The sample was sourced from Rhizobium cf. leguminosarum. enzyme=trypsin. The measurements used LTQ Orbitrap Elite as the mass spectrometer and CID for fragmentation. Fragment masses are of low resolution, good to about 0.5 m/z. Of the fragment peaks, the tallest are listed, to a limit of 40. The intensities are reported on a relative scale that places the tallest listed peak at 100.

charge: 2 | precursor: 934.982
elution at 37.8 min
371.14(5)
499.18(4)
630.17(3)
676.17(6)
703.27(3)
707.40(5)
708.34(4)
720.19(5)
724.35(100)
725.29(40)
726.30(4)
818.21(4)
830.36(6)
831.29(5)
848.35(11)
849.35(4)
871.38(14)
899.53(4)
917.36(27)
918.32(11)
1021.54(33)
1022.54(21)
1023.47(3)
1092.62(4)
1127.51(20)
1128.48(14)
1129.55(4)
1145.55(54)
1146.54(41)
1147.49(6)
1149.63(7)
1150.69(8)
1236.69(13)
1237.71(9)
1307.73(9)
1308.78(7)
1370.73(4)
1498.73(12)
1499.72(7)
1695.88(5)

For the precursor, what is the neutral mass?
Taking the proton mass 1.00728 off the m/z and then multiplying by 2 gives 1867.949 Da.

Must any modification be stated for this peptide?
No.

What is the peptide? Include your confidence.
{"AYAQQASGASPIPQQPVR": "very high, 99%"}

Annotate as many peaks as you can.
y3	371.14
y4	499.18
b7-NH3	703.27
y6-NH3	707.40
b7	720.19
y6	724.35
y6 iso1	725.29
y16^2	818.21
b9-H2O	830.36
b9	848.35
b9 iso1	849.35
y17^2	899.53
b10-H2O	917.36
b10-H2O iso1	918.32
y9	1021.54
y9 iso1	1022.54
y10	1092.62
b12-H2O	1127.51
b12	1145.55
b12 iso1	1146.54
y11	1149.63
y12	1236.69
y12 iso1	1237.71
y13	1307.73
y13 iso1	1308.78
b14	1370.73
b15	1498.73
b15 iso1	1499.72